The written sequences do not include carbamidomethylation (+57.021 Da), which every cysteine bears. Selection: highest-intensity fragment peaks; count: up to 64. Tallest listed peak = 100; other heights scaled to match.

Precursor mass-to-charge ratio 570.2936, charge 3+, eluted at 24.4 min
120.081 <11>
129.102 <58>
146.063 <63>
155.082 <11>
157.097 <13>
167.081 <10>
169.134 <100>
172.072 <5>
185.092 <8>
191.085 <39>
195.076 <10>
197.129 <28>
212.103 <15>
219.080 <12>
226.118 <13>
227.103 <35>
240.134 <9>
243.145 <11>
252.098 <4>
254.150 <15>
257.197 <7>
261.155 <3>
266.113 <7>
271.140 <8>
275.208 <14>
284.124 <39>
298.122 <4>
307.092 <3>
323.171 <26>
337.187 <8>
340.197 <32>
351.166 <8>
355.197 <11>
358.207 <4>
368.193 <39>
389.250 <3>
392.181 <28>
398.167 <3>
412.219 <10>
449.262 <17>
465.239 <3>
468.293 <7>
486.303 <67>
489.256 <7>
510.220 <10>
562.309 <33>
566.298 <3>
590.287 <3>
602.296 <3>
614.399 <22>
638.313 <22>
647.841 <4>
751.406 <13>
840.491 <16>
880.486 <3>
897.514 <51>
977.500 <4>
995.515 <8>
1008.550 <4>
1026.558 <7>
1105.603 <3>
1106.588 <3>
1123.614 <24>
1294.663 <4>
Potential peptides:
1. MSPVGNPEGPEKPNKK (99%)
Modifications: none; Elemental formula: C73H121N21O24S; Monoisotopic mass: 1707.8614 Da; Bond coverage: 10 of 15; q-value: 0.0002; Protein: Fructose-bisphosphate aldolase (FBA1, P14540); Species: Saccharomyces cerevisiae; Observed mass: 1707.859 Da
Fragment matches:
- y2, 275.208
- y3, 389.250
- y4, 486.303
- y5, 614.399
- y7, 840.491
- y8, 897.514
- y8++, 449.262
- y9, 1026.558
- y10, 1123.614
- y10++, 562.309
- y12, 1294.663
- y12++, 647.841
- b2, 219.080
- y1-H2O, 129.102
- y2-H2O, 257.197
- y4-H2O, 468.293
- y8-NH3, 880.486
- y9-H2O, 1008.550
- y10-H2O, 1105.603
- y10-NH3, 1106.588
- b3-H2O, 298.122
- a2, 191.085
- internal-PVG, 254.150
- internal-PEG-H2O, 266.113
- internal-VGN, 271.140
- internal-PEG, 284.124
- internal-PEK-H2O, 337.187
- internal-KPN, 340.197
- internal-PEK, 355.197
- internal-PVGN, 368.193
- internal-GNPE, 398.167
- internal-GPEK, 412.219
- internal-PEGPE, 510.220
- internal-PEGPEK, 638.313

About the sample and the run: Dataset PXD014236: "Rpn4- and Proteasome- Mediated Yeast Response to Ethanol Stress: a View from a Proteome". The sample material stems from Saccharomyces cerevisiae. Protein digestion was performed with trypsin. Data were collected on Q Exactive HF.